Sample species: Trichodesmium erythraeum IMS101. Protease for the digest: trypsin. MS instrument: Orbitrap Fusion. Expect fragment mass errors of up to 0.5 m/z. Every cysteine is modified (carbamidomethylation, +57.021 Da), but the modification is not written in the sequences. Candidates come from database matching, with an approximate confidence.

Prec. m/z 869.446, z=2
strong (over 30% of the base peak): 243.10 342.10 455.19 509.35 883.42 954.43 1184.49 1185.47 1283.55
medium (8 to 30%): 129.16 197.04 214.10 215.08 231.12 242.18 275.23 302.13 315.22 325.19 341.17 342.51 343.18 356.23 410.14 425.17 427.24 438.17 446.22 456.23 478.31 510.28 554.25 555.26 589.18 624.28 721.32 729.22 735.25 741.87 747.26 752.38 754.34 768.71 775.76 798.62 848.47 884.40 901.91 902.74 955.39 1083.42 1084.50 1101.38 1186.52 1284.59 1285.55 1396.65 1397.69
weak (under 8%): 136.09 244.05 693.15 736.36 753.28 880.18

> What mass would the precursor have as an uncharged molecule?
1736.877 Da. Working: subtract the proton mass 1.00728 from the m/z, then multiply by 2.

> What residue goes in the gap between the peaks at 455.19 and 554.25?
A difference of 99.06 is observed; it matches valine (V), residue mass 99.07.

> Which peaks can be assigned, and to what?
- y2 +KK, 275.23
- y4 +AY, 509.35
- y5 +D, 624.28
- y6 +Q, 752.38
- y7 +M, 883.42
- y8 +A, 954.43
- y9 +E, 1083.42
- y10 +T, 1184.49
- y11 +V, 1283.55
- y12 +L, 1396.65
- b2 +VN, 214.10
- b3 +Q, 342.10
- b4 +L, 455.19
- b5 +V, 554.25
- y6-NH3, 735.25
- b2-NH3, 197.04
- b3-NH3, 325.19
- a4, 427.24
- y3 or b4-NH3, 438.17
- imm Y, 136.09
- b4 13C, 456.23
- y4 13C, 510.28
- y7 13C, 884.40
- y8 13C, 955.39
- y9 13C, 1084.50
- y10 13C, 1185.47
- y11 13C, 1284.59
- y12 13C, 1397.69

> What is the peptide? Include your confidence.
VNQLVTEAMQDAYKK
Estimated confidence: 99%
Alternatives: n/a

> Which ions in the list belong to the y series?
y2, y4, y5, y6, y7, y8, y9, y10, y11 and y12.

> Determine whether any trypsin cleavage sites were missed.
n = 1; after K14.

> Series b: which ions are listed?
b2, b3, b4 and b5.

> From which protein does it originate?
Nucleoid-associated protein Tery_4027 (Tery_4027, Q10XH9), residues 100 to 114.